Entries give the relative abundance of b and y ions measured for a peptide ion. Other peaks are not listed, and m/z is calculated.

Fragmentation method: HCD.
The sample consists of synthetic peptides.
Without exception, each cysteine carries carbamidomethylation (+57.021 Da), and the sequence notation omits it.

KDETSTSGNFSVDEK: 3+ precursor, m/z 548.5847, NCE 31
147.113 (I=140) "y1"
244.129 (I=80) "b2"
276.155 (I=380) "y2"
362.679 (I=70) "y6++"
373.172 (I=120) "b3"
391.182 (I=400) "y3"
419.701 (I=20) "y7++"
474.219 (I=120) "b4"
490.251 (I=410) "y4"
534.236 (I=80) "b10++"
542.251 (I=10) "y10++"
561.251 (I=180) "b5"
577.283 (I=1000) "y5"
627.286 (I=30) "b12++"
662.299 (I=180) "b6"
724.351 (I=500) "y6"
749.331 (I=110) "b7"
806.353 (I=190) "b8"
838.394 (I=170) "y7"
895.416 (I=180) "y8"
920.396 (I=300) "b9"
982.448 (I=120) "y9"
1067.464 (I=20) "b10"
1083.495 (I=20) "y10"

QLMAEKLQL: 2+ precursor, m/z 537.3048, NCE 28
132.102 (I=368) "y1"
242.150 (I=684) "b2"
260.160 (I=158) "y2"
373.190 (I=132) "b3"
373.245 (I=79) "y3"
407.728 (I=26) "b7++"
416.733 (I=158) "y7++"
471.758 (I=211) "b8++"
501.340 (I=290) "y4"
630.382 (I=447) "y5"
701.419 (I=869) "y6"
814.449 (I=158) "b7"
832.460 (I=1000) "y7"
942.508 (I=79) "b8"
945.544 (I=79) "y8"

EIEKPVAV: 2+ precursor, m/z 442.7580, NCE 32
118.086 (I=1000) "y1"
189.123 (I=560) "y2"
243.134 (I=100) "b2"
288.192 (I=30) "y3"
372.177 (I=30) "b3"
385.245 (I=600) "y4"
500.271 (I=20) "b4"
513.340 (I=230) "y5"
642.382 (I=260) "y6"
696.393 (I=40) "b6"
767.430 (I=40) "b7"

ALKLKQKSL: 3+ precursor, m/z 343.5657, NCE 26
132.102 (I=80) "y1"
185.128 (I=90) "b2"
219.134 (I=130) "y2"
302.195 (I=20) "y5++"
313.223 (I=20) "b3"
347.229 (I=90) "y3"
358.737 (I=70) "y6++"
405.782 (I=90) "b7++"
422.784 (I=1000) "y7++"
426.307 (I=60) "b4"
449.298 (I=60) "b8++"
475.287 (I=90) "y4"
479.326 (I=760) "y8++"
603.382 (I=240) "y5"
682.461 (I=20) "b6"
716.466 (I=330) "y6"
844.561 (I=50) "y7"